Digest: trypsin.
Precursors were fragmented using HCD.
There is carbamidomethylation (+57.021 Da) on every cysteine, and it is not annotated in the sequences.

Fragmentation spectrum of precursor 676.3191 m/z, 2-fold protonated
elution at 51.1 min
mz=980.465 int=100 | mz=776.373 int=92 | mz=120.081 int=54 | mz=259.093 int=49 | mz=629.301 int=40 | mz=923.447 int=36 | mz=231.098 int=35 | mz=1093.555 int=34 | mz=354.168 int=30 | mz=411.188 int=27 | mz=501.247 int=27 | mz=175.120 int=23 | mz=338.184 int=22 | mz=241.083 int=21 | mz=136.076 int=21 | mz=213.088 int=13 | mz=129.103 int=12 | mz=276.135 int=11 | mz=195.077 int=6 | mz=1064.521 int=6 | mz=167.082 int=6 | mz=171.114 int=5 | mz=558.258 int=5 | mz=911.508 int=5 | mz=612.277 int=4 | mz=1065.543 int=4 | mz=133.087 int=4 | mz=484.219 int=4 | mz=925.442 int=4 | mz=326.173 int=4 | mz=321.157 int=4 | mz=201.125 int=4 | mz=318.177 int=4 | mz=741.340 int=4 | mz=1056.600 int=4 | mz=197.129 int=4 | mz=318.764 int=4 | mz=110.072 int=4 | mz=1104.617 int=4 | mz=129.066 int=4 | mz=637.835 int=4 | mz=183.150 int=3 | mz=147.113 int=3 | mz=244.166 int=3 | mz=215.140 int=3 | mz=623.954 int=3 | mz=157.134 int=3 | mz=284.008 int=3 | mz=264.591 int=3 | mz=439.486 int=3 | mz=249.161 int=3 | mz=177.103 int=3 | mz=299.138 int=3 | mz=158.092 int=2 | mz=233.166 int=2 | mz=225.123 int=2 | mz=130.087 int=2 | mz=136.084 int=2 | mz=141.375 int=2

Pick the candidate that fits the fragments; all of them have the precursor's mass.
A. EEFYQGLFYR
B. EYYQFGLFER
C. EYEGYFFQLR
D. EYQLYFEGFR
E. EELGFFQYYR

E, which is EELGFFQYYR. b and y ions matched to peaks: 4 for A, 1 for B, 1 for C, 1 for D and 9 for E.

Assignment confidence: 0.99
Annotated peaks: 175.120 is y1 | 338.184 is y2 | 501.247 is y3 | 629.301 is y4 | 776.373 is y5 | 923.447 is y6 | 980.465 is y7 | 1093.555 is y8 | 259.093 is b2 | 158.092 is y1-NH3 | 321.157 is y2-NH3 | 484.219 is y3-NH3 | 612.277 is y4-NH3 | 241.083 is b2-H2O | 354.168 is b3-H2O | 411.188 is b4-H2O | 558.258 is b5-H2O | 231.098 is a2 | 171.114 is int. LG | 276.135 is int. FQ | 120.081 is immonium F | 136.076 is immonium Y